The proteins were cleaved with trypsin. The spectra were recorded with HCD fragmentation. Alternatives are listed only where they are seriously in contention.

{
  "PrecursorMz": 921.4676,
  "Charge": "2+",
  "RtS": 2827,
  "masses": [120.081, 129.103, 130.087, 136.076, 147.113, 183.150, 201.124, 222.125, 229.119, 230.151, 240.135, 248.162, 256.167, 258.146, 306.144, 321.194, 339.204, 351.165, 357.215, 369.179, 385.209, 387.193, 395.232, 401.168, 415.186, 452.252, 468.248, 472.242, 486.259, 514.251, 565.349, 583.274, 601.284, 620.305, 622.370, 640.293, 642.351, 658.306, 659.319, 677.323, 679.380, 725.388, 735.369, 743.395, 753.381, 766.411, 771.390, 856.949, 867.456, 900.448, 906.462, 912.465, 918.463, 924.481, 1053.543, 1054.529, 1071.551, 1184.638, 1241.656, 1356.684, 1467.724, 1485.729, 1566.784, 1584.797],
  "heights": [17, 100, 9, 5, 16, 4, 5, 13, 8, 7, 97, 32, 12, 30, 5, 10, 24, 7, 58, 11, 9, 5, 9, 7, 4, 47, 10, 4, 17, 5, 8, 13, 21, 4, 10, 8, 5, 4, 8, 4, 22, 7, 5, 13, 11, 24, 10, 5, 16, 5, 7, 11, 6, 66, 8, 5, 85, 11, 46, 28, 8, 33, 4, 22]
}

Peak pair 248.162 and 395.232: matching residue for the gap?
The match is phenylalanine (F): gap 147.070, residue mass 147.068.

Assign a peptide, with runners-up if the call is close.
1) EKVEDGIFGTSGGIGFTK 99%

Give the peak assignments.
147.113 is y1 | 248.162 is y2 | 395.232 is y3 | 452.252 is y4 | 679.380 is y7 | 766.411 is y8 | 867.456 is y9 | 924.481 is y10 | 1071.551 is y11 | 1184.638 is y12 | 1241.656 is y13 | 1356.684 is y14 | 1485.729 is y15 | 1584.797 is y16 | 856.949 is y17++ | 258.146 is b2 | 357.215 is b3 | 486.259 is b4 | 601.284 is b5 | 658.306 is b6 | 771.390 is b7 | 918.463 is b8 | 129.103 is y1-H2O | 130.087 is y1-NH3 | 1053.543 is y11-H2O | 1054.529 is y11-NH3 | 1467.724 is y15-H2O | 1566.784 is y16-H2O | 240.135 is b2-H2O | 339.204 is b3-H2O | 468.248 is b4-H2O | 583.274 is b5-H2O | 640.293 is b6-H2O | 753.381 is b7-H2O | 900.448 is b8-H2O | 230.151 is a2 | 743.395 is a7 | 912.465 is p-H2O++ | 201.124 is VE-CO internal | 229.119 is VE internal | 306.144 is FGT internal | 401.168 is VEDG internal | 415.186 is EDGI internal | 472.242 is KVED internal | 120.081 is imm. F

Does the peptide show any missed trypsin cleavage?
1, on the C-terminal side of K2.

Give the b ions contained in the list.
b2, b3, b4, b5, b6, b7 and b8.

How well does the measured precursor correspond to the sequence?
The calculated m/z equals 921.4676; accordingly, the error equals 0.0 ppm.